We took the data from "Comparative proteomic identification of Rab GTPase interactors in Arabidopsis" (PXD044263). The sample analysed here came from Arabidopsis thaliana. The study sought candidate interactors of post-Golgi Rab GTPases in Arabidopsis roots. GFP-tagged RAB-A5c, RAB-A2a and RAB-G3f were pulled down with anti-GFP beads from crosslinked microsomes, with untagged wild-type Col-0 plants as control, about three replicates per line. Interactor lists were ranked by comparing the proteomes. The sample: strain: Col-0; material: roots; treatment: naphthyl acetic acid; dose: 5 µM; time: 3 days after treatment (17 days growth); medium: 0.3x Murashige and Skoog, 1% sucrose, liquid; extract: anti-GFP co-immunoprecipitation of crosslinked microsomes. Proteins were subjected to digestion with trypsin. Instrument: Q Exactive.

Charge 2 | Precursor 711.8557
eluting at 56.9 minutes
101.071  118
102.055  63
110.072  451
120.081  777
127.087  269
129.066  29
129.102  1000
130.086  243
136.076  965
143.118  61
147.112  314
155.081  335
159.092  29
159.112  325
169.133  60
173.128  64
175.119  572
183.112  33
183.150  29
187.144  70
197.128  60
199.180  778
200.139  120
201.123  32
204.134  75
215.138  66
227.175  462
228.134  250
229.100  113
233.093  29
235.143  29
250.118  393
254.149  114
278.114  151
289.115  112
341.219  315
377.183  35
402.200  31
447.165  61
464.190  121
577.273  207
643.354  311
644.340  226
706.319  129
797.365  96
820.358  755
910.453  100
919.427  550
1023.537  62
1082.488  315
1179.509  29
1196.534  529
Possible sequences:
- ILNYVNELC(cam)ER (prob. 99%)
PTMs: carbamidomethylation on C9 | Mass error: -0.3 ppm | Intensity explained: 55% | Cleavages seen: 8 of 10 | Order not fixed by the main ion series: C9-E10
Peak assignments: 136.076: Y immonium, 199.180: a2, 820.358: y6, 175.119: y1, 919.427: y7, 1196.534: y9, 227.175: b2, 250.118: int NY-CO, 341.219: b3, 1082.488: y8, 228.134: int LN, 577.273: y4, 278.114: int NY, 706.319: y5, 464.190: y3, 200.139: int LN-CO, 102.055: E immonium, 447.165: y3-NH3, 377.183: int NYV, 1179.509: y9-NH3